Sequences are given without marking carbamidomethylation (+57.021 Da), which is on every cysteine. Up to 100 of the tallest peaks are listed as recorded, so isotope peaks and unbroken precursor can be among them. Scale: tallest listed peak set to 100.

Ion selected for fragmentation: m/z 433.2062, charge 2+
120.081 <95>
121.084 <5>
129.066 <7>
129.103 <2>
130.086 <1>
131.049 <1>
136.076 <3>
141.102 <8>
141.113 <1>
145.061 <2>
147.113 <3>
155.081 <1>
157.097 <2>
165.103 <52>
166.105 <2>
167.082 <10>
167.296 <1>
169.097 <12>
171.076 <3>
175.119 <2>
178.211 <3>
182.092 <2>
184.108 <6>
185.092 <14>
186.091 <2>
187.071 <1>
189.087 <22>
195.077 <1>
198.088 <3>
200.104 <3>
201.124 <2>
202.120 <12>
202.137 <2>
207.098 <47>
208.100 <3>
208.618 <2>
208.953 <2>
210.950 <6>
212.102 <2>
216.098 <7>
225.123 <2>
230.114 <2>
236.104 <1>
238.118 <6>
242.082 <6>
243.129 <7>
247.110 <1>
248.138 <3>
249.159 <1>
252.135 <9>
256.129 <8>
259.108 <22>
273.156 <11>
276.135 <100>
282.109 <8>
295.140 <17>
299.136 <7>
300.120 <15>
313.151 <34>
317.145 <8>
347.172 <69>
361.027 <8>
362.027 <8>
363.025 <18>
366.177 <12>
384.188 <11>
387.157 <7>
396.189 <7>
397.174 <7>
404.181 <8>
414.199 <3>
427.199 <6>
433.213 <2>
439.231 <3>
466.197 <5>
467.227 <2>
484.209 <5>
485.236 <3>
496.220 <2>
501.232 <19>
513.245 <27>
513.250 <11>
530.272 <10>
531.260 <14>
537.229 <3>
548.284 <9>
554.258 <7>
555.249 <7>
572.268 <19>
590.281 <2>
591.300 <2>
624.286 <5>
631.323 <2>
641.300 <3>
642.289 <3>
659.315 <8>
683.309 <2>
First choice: FQAPSQTS (0.70)
Fragment assignments: imm F at 120.08, imm F isotope at 121.08, int. AP-CO at 141.10, int. PS-CO at 157.10, int. PS-H2O at 167.08, int. AP at 169.10, int. PS at 185.09, y2-H2O+ at 189.09, int. SQ-H2O at 198.09, int. QA at 200.10, int. QT-CO at 202.12, y2+ at 207.10, y2+ isotope at 208.10, int. QT-H2O at 212.10, int. SQ at 216.10, int. QT at 230.11, int. APS-H2O at 238.12, a2+ at 248.14, int. APS at 256.13, b2-NH3+ at 259.11, b2+ at 276.14, int. PSQ-H2O at 295.14, int. PSQ at 313.15, y3-H2O+ at 317.15, b3+ at 347.17, int. QAPS at 384.19, y4-H2O+ at 404.18, int. PSQT at 414.20, b4-NH3+ at 427.20, y5-H2O+ at 501.23, b5-H2O+ at 513.25, b5+ at 531.26, y6-H2O+ at 572.27, y6+ at 590.28, a6+ at 631.32, b6-H2O+ at 641.30, b6-NH3+ at 642.29, b6+ at 659.32

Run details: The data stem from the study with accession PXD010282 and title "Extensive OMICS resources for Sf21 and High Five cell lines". The study covers Spodoptera frugiperda and Trichoplusia ni. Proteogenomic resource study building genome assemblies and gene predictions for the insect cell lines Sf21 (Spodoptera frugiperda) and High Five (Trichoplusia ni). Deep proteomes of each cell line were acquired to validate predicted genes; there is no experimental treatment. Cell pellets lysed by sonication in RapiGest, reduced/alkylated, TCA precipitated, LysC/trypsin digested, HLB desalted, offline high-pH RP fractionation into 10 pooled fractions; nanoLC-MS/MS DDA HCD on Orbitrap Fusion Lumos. Sample details: strain: High Five; material: cells; extract: tryptic peptides, high pH reversed-phase prefractionated; method: MaxQuant Andromeda peak list, HCD FTMS. Protease for the digest: trypsin. Fragment m/z values are singly charged equivalents where a charge could be assigned, and as recorded otherwise.